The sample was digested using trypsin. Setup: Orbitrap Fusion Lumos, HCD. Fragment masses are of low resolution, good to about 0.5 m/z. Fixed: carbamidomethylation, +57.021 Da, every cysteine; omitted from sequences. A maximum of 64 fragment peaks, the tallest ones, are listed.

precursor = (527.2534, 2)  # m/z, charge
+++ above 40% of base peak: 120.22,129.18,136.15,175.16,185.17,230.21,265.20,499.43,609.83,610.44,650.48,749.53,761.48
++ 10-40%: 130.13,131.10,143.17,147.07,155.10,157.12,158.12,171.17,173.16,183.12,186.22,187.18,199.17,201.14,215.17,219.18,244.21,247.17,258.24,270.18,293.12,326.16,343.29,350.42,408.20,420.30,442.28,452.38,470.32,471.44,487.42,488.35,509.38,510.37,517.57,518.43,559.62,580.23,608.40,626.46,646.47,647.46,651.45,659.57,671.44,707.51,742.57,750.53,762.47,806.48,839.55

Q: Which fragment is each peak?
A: y1 (175.16) | y3 (343.29) | y4 (442.28) | y5 (499.43) | y6 (646.47) | y7 (761.48) | b2 (293.12) | b3 (408.20) | y1-H2O (157.12) | a2 (265.20) | prec-H2O^2 (518.43) | Imm-F (120.22) | y6 isotope (647.46) | y7 isotope (762.47)

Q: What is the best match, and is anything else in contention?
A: YEDFGVPAR (prob. 99%)

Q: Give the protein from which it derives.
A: ADP-ribosylhydrolase ARH3 (A0A913Y3T6), residues 107 to 115.

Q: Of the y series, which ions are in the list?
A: y1, y3, y4, y5, y6 and y7.

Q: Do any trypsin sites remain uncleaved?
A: None present.

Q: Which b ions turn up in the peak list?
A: b2 and b3.